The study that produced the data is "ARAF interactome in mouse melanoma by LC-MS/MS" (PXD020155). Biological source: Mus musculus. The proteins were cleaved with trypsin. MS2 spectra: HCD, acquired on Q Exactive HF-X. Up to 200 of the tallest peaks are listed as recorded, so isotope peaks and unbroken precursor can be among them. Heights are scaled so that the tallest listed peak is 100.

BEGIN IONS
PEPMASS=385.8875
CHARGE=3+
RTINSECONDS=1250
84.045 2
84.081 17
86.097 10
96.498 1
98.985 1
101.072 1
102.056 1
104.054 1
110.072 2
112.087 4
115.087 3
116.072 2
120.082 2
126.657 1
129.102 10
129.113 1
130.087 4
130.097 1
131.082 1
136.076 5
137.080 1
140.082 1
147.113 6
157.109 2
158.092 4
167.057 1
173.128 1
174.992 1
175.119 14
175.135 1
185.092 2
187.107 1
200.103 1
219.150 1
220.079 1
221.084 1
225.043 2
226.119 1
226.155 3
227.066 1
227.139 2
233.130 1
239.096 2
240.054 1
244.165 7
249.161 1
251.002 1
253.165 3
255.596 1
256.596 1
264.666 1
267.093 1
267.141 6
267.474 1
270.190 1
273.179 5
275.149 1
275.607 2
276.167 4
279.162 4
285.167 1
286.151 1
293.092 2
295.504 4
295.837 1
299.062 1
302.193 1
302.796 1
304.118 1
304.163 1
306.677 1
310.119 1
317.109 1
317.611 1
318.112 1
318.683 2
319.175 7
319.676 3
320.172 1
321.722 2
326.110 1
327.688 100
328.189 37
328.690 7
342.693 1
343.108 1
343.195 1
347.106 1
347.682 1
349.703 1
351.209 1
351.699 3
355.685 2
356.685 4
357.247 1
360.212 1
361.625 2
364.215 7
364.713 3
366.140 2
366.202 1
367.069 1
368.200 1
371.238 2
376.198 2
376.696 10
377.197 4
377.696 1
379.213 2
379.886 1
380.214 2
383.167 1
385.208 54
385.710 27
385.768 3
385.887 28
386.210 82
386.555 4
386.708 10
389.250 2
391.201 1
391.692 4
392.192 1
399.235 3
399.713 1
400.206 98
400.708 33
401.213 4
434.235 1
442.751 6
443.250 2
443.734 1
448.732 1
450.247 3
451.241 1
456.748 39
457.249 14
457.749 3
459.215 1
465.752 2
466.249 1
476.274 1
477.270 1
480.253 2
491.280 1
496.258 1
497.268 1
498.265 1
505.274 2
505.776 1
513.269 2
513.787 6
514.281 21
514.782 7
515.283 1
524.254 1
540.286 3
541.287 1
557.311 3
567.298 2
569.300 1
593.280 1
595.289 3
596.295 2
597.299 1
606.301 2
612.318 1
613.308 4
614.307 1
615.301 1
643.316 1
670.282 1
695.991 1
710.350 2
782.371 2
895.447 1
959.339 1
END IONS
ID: LREERDLPK
How sure: 0.99
Alternatives: none
Backbone bonds with an ion: 6 of 8 | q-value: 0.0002 | Measured neutral mass: 1154.641 Da
Peaks accounted for:
| m/z | ion |
|---|---|
| 84.045 | E-H2O immonium |
| 84.081 | K-NH3 immonium |
| 86.097 | L/I immonium |
| 102.056 | E immonium |
| 112.087 | R-NH3 immonium |
| 129.102 | y1-H2O+ |
| 129.113 | R immonium |
| 130.087 | y1-NH3+ |
| 147.113 | y1+ |
| 226.155 | y2-H2O+ |
| 227.139 | y2-NH3+ |
| 244.165 | y2+ |
| 253.165 | b2-NH3+ |
| 270.190 | b2+ |
| 342.693 | b5++ |
| 343.195 | b5++ M+1 |
| 357.247 | y3+ |
| 371.238 | a3+ |
| 379.213 | y6++ |
| 379.886 | precursor-H2O+++ |
| 385.887 | precursor+++ |
| 391.201 | b6-H2O++ |
| 391.692 | b6-NH3++ |
| 392.192 | b6-NH3++ M+1 |
| 399.235 | b3+ |
| 400.206 | b6++ |
| 400.708 | b6++ M+1 |
| 401.213 | b6++ M+2 |
| 443.734 | y7++ |
| 456.748 | b7++ |
| 457.249 | b7++ M+1 |
| 457.749 | b7++ M+2 |
| 505.274 | b8++ |
| 505.776 | b8++ M+1 |
| 513.269 | y8-NH3++ |
| 782.371 | b6-NH3+ |